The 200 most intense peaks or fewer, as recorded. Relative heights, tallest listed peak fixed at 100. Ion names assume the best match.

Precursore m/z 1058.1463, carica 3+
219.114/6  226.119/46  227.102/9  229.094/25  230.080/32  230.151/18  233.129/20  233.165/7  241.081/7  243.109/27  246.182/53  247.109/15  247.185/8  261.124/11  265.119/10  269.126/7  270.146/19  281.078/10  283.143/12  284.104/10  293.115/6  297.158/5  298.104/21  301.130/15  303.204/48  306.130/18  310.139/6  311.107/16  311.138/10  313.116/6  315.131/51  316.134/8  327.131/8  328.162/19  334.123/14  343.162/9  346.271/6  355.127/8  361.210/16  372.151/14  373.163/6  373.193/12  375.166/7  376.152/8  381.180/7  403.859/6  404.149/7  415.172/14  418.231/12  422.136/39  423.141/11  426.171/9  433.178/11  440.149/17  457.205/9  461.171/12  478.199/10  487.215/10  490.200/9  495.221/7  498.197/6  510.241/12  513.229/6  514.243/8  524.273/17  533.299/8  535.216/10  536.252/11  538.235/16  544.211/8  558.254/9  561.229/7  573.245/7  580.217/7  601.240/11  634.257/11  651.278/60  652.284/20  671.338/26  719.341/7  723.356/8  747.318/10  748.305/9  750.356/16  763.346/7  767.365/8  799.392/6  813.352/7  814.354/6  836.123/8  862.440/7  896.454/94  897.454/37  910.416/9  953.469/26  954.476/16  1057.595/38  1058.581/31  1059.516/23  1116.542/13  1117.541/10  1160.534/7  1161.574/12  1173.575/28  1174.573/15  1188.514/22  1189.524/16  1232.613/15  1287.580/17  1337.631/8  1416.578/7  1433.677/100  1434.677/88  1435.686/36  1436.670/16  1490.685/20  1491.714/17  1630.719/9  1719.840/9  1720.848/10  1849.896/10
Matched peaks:
y2: 246.182
y3: 361.210
y4: 524.273
y5: 671.338
y6: 799.392
y7: 896.454
y9: 1116.542
y12: 1433.677
b2: 243.109
b3: 372.151
b4: 535.216
b3-NH3: 355.127
NNV internal: 328.162
NVE internal: 343.162
PYGG internal: 375.166
WNN internal: 415.172
EYM[Oxidation]-H2O internal: 422.136
EYM[Oxidation] internal: 440.149
NNVE internal: 457.205
WNNV internal: 514.243
YPQF internal: 536.252
PYGGY internal: 538.235
PQFYD internal: 651.278
y2 isotope: 247.185
EYM[Oxidation]-H2O internal isotope: 423.141
PQFYD internal isotope: 652.284
y7 isotope: 897.454
y9 isotope: 1117.541
y12 isotope: 1434.677
y12 2nd isotope: 1435.686
Suggested sequence: [Carbamidomethyl]-GQEYM[Oxidation]WWNNVETKPYGGYPQFYDVK, 0.55; else GQEYM[Oxidation]WWNNVETK[Carbamidomethyl]PYGGYPQFYDVK, 0.15
The fragments leave the site open.
Observed mass: 3171.417 Da

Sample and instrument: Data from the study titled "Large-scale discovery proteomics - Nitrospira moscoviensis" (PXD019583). The sample comes from Nitrospira moscoviensis. Sample conditions: strain: M-1; genome: NZ_CP011801.1; material: cells; medium: NOB mineral salts medium with nitrite; setting: membrane bioreactor, steady state; extract: membrane protein fraction (DDM solubilised). Digestion: trypsin. Instrument | Q Exactive.